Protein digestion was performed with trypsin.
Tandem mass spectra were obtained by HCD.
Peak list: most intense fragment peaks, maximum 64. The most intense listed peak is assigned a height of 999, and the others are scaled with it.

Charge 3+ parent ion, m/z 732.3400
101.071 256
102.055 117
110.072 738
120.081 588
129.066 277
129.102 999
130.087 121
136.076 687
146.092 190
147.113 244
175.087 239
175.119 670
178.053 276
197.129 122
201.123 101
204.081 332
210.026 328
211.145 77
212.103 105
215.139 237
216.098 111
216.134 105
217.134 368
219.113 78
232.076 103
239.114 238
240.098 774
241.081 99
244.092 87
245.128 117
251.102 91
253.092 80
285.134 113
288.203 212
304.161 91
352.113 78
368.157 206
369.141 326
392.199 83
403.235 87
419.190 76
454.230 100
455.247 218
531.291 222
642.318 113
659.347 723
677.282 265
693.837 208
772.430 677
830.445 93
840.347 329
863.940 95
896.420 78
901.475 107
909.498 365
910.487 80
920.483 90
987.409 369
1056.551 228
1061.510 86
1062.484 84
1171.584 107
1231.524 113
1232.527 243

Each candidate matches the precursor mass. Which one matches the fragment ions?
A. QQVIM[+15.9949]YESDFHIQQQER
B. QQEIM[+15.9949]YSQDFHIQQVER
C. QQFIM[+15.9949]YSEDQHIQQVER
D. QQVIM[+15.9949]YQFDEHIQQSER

Option B. For the b and y ions, the match counts are 2 for A, 11 for B, 9 for C and 2 for D.

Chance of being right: 0.90
Fragment ions: {"175.119": "y1", "304.161": "y2", "403.235": "y3", "531.291": "y4", "659.347": "y5", "772.430": "y6", "909.498": "y7", "455.247": "y7²⁺", "1056.551": "y8", "1171.584": "y9", "693.837": "y11²⁺", "642.318": "y5-NH3", "896.420": "y14-H2O²⁺", "239.114": "b2-H2O", "240.098": "b2-NH3", "368.157": "b3-H2O", "369.141": "b3-NH3", "101.071": "a1", "216.098": "internal-SQ", "244.092": "internal-QD", "251.102": "internal-YS", "285.134": "internal-FH", "102.055": "Imm-E", "110.072": "Imm-H", "120.081": "Imm-F", "136.076": "Imm-Y"}